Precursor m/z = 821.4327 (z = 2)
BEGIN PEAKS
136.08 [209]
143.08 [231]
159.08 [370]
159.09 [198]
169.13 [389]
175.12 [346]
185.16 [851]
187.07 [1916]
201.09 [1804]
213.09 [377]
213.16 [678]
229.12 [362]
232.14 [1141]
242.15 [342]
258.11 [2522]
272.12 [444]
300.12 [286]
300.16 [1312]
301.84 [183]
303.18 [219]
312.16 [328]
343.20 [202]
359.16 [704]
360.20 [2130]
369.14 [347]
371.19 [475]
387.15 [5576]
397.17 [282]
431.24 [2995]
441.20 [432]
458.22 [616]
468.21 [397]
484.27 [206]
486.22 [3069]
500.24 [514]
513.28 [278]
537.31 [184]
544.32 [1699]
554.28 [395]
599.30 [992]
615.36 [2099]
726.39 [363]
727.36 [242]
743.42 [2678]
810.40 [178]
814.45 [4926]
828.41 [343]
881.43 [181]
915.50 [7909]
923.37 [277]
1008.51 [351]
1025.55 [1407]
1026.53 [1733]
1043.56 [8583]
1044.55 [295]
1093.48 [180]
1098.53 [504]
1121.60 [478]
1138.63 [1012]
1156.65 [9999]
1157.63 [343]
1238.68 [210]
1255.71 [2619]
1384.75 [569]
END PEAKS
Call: DAAEVLQTAQAIAGAGR, high, 99%
Chemical formula: C68H116N22O25
Monoisotopic mass: 1640.8482 Da
Intensity explained: 93%
Bonds covered: 15 of 16
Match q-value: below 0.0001
Protein match: NEDD8-activating enzyme E1 regulatory subunit (SMACR_03792, A0A8S9A5Z7)
Protein's organism: Sordaria macrospora
Observed mass: 1640.851 Da
Order taken from the database: D1-A2
Fragment ions: 143.08 -> internal AA; 159.08 -> a2; 175.12 -> y1; 185.16 -> internal VL-CO; 187.07 -> b2; 201.09 -> internal AE; 213.16 -> internal VL; 229.12 -> internal EV; 232.14 -> y2; 242.15 -> internal LQ; 258.11 -> b3; 272.12 -> internal AAE; 300.16 -> internal AEV; 303.18 -> y3; 343.20 -> internal LQT; 359.16 -> a4; 360.20 -> y4; 369.14 -> b4-H2O; 371.19 -> internal AAEV; 387.15 -> b4; 431.24 -> y5; 458.22 -> a5; 468.21 -> b5-H2O; 486.22 -> b5; 513.28 -> y11-H2O(2+); 544.32 -> y6; 599.30 -> b6; 615.36 -> y7; 726.39 -> y8-NH3; 727.36 -> b7; 743.42 -> y8; 810.40 -> b8-H2O; 814.45 -> y9; 828.41 -> b8; 881.43 -> b9-H2O; 915.50 -> y10; 1025.55 -> y11-H2O; 1026.53 -> y11-NH3; 1043.56 -> y11; 1098.53 -> b11; 1138.63 -> y12-H2O; 1156.65 -> y12; 1238.68 -> y13-NH3; 1255.71 -> y13; 1384.75 -> y14

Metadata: The specimen is from Sordaria macrospora. Recorded for this sample: strain: R19027 (wild type); genotype: wild type; genome: PRJNA391581; material: mycelium; time: 7 days; medium: BMM liquid medium; method: trypsin digestion, pH 8. Protease: trypsin.